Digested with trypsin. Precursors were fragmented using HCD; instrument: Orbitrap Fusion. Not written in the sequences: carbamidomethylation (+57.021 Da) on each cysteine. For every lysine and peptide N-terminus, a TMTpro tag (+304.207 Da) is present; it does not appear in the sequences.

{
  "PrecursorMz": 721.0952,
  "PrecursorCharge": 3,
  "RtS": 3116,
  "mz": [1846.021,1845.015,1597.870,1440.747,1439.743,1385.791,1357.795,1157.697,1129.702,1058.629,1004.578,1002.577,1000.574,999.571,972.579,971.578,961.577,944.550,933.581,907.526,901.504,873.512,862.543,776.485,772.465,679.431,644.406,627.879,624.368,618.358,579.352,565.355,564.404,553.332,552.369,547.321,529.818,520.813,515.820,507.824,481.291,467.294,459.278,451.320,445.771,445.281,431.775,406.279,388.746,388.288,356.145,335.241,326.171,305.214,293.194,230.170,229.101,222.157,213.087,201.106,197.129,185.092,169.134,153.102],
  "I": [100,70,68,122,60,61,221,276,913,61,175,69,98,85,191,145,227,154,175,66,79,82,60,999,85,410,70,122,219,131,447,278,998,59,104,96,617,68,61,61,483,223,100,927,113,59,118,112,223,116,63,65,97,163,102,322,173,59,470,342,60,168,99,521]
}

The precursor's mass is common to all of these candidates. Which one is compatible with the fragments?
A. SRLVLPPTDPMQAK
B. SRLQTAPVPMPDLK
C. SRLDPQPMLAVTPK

B fits best.

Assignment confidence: almost certain
What each peak is:
y4	776.485
y2	564.404
y1	451.320
a8	1129.702
b7 2+	529.818
b6 2+	481.291
int(PD)	213.087
b8 2+	579.352
y3	679.431
int(PM-CO)	201.106
b8	1157.697
b6	961.577
y4 2+	388.746
a10	1357.795
a6	933.581
y6	1004.578
int(PM)	229.101
int(PD-CO)	185.092
cleaved tag	305.214
b6-NH3	944.550
b9 2+	627.879
b5 2+	445.771
int(PV-CO)	169.134
int(PDL)	326.171
b4-NH3	772.465
b5-NH3	873.512
b3-NH3	644.406
b12	1597.870
b7-H2O 2+	520.813
y5	907.526
b7	1058.629
b10	1385.791
int(PV)	197.129